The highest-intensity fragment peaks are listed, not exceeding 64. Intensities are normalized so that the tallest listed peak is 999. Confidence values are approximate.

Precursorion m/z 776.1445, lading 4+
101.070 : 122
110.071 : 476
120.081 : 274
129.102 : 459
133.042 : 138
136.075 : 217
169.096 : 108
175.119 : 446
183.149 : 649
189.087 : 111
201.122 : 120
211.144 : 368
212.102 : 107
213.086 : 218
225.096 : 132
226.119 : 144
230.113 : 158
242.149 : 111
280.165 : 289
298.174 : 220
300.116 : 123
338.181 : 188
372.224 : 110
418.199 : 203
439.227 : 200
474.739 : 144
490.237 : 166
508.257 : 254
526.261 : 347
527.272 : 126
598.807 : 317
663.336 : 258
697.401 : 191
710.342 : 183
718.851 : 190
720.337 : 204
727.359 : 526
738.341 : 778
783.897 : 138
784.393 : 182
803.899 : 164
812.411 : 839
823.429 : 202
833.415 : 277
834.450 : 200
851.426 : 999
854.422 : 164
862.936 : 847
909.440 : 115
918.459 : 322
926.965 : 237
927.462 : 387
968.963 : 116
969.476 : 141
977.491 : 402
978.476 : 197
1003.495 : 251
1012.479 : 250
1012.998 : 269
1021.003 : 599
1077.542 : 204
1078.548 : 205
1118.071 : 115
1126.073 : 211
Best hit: ISHTSPDIPLSTQTGIQENC(+57.02)AHGVRVQR
Probability: 99%
Modified residues: carbamidomethylation on C20
Elemental formula: C129H213N43O44S
Error: +0.5 ppm
Matched intensity: 80%
Backbone bonds with an ion: 17 of 27
Precursor neutral mass: 3100.549 Da
Stretches of unproven order: I1-S2, P6-D7, N19-Q27
Peak labels: y1 175.119, y10^2+ 598.807, y11^2+ 663.336, y12^2+ 727.359, y13^2+ 783.897, y14^2+ 812.411, y15^2+ 862.936, y16^2+ 926.965, y17^2+ 977.491, y18^2+ 1021.003, y19^2+ 1077.542, y20^2+ 1126.073, b2 201.122, b3 338.181, b4 439.227, b5 526.261, b7 738.341, b8 851.426, b9^2+ 474.739, y6-NH3 697.401, y12-NH3^2+ 718.851, y14-NH3^2+ 803.899, y15-NH3^2+ 854.422, y16-NH3^2+ 918.459, y17-NH3^2+ 968.963, y18-NH3^2+ 1012.479, b5-H2O 508.257, b7-H2O 720.337, b8-H2O 833.415, a7 710.342, a8 823.429, int IP-CO 183.149, int TS 189.087, int IP 211.144, int TQ-H2O 212.102, int PD 213.086, int SH 225.096, int TQ 230.113, int IQ 242.149, int PLS-H2O 280.165, int PLS 298.174, immonium Q 101.070, immonium H 110.071, immonium C(cam) 133.042, y13^2+ isotope 784.393, y16^2+ isotope 927.462

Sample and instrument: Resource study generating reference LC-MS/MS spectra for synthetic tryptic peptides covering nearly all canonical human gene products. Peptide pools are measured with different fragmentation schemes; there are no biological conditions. Recorded for this sample: run type: standard. Acquired with HCD fragmentation. Material: synthetic peptides.